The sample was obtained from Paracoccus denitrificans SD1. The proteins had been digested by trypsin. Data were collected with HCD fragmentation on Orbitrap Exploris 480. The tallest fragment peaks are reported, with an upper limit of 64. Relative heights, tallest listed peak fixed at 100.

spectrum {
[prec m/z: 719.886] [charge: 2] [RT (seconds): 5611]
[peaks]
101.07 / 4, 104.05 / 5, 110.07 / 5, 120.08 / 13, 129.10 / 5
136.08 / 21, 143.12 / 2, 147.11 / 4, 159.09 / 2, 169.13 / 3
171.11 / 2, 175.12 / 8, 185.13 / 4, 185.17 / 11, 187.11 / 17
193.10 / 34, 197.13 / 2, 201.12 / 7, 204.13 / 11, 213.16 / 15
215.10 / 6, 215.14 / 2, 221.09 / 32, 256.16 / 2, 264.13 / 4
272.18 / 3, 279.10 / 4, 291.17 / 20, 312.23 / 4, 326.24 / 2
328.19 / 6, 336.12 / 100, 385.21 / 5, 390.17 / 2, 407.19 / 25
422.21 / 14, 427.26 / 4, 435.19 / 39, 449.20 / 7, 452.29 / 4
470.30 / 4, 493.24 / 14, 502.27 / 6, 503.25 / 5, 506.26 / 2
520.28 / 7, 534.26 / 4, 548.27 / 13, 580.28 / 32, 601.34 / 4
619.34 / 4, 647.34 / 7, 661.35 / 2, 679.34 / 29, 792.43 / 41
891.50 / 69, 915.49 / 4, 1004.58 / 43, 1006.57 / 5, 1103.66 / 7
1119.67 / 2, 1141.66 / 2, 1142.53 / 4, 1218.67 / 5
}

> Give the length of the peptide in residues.
Peptide length = 14 residues.

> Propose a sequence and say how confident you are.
{"GYDVIVIVSAMSGK": 0.99}

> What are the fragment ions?
ion	m/z
imm M	104.05
y1-18	129.10
imm Y	136.08
y1	147.11
internal VI-28	185.17
y2-17	187.11
a2	193.10
y2	204.13
internal VI	213.16
internal DV	215.10
b2	221.09
internal YD	279.10
y3	291.17
internal VIV	312.23
internal IVI	326.24
internal DVI	328.19
b3	336.12
a4	407.19
y4	422.21
internal DVIV	427.26
b4	435.19
y5	493.24
a5	520.28
b5	548.27
y6	580.28
a6	619.34
b6	647.34
y7	679.34
y8	792.43
y9	891.50
y10	1004.58
y12	1218.67

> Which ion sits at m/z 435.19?
m/z 435.19 is b4: the first 4 residues (GYDV), charge 1+.

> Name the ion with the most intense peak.
The ion at m/z 336.12 is b3, corresponding to the first 3 residues (GYD), charge 1+.

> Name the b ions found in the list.
b2, b3, b4, b5 and b6.

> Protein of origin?
Aspartokinase (Pden_0862, A1B0C9), residues 33 to 46.